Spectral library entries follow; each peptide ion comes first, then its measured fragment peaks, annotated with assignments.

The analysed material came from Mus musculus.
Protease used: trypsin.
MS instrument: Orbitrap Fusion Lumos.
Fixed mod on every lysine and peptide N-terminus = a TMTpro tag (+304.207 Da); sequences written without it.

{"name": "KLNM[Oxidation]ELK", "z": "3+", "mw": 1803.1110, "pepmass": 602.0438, "MZ": [1740.1212,1723.0999,1669.0858,1654.0862,1642.9816,1607.9896,1579.9834,1561.9685,1507.9474,1491.9313,1483.8461,1448.8379,1435.9147,1425.8695,1419.8463,1417.8457,1400.8336,1353.8022,1346.8130,1289.8079,1176.7229,1169.8214,1129.6697,1122.7124,1087.5170,1016.5891,1003.6115,990.4645,971.5208,964.6422,958.5506,954.5272,936.6477,890.5266,875.5150,850.6021,822.6066,814.4854,789.9957,786.4090,778.3839,776.4890,737.5163,693.4482,690.4607,675.4354,633.3894,564.4036,563.2930,451.3199,430.6372,418.2986,406.3350,388.2883,355.2644,329.1931,305.2143,276.2154,233.1801,232.1769,230.1700,179.1694,175.1188,158.0922], "ab": [100,10,5,8,14,12,98,6,9,6,14,6,8,27,49,24,6,5,6,12,20,5,7,8,26,6,11,8,5,21,5,5,16,20,9,12,11,6,38,11,35,12,29,12,7,6,11,22,10,35,7,8,7,13,10,11,23,5,25,10,34,6,18,7], "label": ["","","","","","","","","","","","","","","","","","b6","","b6-64","b5-64","","","","","","y6-64","","","b3","","y5","a3","y5-64","","b2","a2","","","","","y4-64","b1","y3","","y3-18","","y2","","y1","","","","","","","cleaved tag","","","","","","",""]}
Reliability: 0.90
Alternatives: KINM[Oxidation]ELK 0.10

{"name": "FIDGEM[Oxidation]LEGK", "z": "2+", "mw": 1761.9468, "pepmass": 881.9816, "MZ": [1698.9568,1680.9473,1628.8776,1612.9182,1602.8521,1601.8267,1556.8557,1537.8187,1524.8162,1520.8008,1469.7842,1467.7761,1394.7440,1311.6724,1266.6625,1255.6221,1249.6432,1247.6792,1198.5933,1191.6212,1163.6204,1134.5963,1126.5715,1083.5665,1062.5779,1019.5691,1013.4946,1001.5582,949.4933,897.5026,866.4581,859.4334,838.4634,833.5048,750.4678,737.4142,706.4048,680.3940,678.3859,652.4004,637.3842,619.3734,565.3673,562.3524,537.3732,508.3417,507.3378,452.2827,451.3196,433.2728,424.2878,418.2984,406.2631,388.2878,348.2559,323.2250,305.2142,276.2164,233.1801,232.1769,230.1700,175.1185,173.1491,110.0713], "ab": [100,6,18,11,13,5,8,20,5,8,9,4,6,6,6,7,4,15,5,26,5,24,5,12,15,46,9,4,27,5,44,6,19,21,19,11,4,74,4,4,34,4,27,4,11,66,4,83,27,4,35,5,4,9,4,12,43,4,17,8,40,8,4,4], "label": ["","","","","","","","","","","","","","y9","","b8","","y9-64","y8","b8-64","","y8-64","b7","y7","b7-64","y7-64","b6","","b6-64","y5","b5","","a5","y5-64","y4","b4","","b3","","a3","y3","y3-18","b2","","a2","y2","","b1","y1","","a1","","","","","","cleaved tag","","","","","","",""]}
Reliability: 0.99

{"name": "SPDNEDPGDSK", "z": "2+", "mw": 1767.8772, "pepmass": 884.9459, "MZ": [1614.7804,1612.7584,1609.7463,1608.7402,1596.7466,1552.6812,1378.6432,1377.6538,1361.6174,1231.5391,1166.5667,1052.5231,962.4369,945.4292,922.4783,867.5430,855.5357,847.4110,820.4139,810.3981,807.4519,790.4457,718.3701,710.3983,672.3470,670.4857,656.3963,653.3829,650.3263,646.3174,604.3251,589.3635,581.3489,578.2888,571.2000,565.3620,538.3514,522.3528,510.3133,492.2527,456.1711,451.3194,392.2459,388.2896,376.2513,374.2350,364.2515,327.1287,305.2137,288.7415,230.1698,199.7144,178.3047,173.9639,153.2677,124.1139,122.5473,122.0760,121.1933,121.1010,119.5634], "ab": [10,12,22,10,4,5,22,7,4,6,10,5,50,7,7,7,4,10,4,4,100,5,9,9,5,4,5,6,8,5,20,7,4,5,9,4,44,5,4,4,5,26,72,11,4,4,16,4,30,4,28,3,6,3,3,2,2,2,2,2,2], "label": ["","","","","","","","y10","","b9","","","b6","","y6","","","b5","","","y5","","b4","y4","","","","y3","","","b3","","","","int PDNED","","y2","","","","int PDNE","y1","b1","","","","a1","int PDN","cleaved tag","","","","","","","","","","","",""]}
Reliability: 0.99

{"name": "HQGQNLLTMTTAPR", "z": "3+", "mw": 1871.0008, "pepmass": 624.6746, "MZ": [1713.0010,1565.9025,1563.9042,1561.8896,1559.8931,1553.8693,1551.8754,1117.6022,1091.6022,1088.5863,1011.5065,1003.5598,982.5397,954.5428,937.5176,900.4630,890.4760,869.4550,857.9404,852.4314,841.4605,824.4338,822.9901,794.4577,777.3921,755.4125,735.4454,733.3652,727.4180,712.4201,697.3480,695.3909,676.3452,654.9029,644.3796,627.3535,598.3887,590.3831,570.3318,566.3460,548.8188,545.3043,540.8488,528.3218,451.3200,444.2576,442.2735,414.2782,388.2878,368.2274,343.2088,338.1822,323.2251,321.2089,305.2141,272.1719,255.1451,230.1700,230.1533,207.6426,186.0871,175.1185,113.0595,110.0709], "ab": [15,11,12,5,6,9,6,11,7,5,6,11,31,11,14,7,49,100,6,22,23,14,6,8,73,38,5,7,18,8,16,10,25,5,12,42,16,6,40,8,5,29,10,5,29,11,65,15,8,6,7,6,14,10,20,12,27,17,6,10,5,10,5,22], "label": ["","","","","","","","y10","","","","y9","b6","a6","","","y8","b5","","b5-17","a5","","","","y7","b4","","","a4","","","","y6","","","b3","","","b2","","","y5","","","","y4","b1","a1","","","y3","","","","cleaved tag","y2","y2-17","","","","int QG","y1","","imm(H)"]}
Reliability: 0.99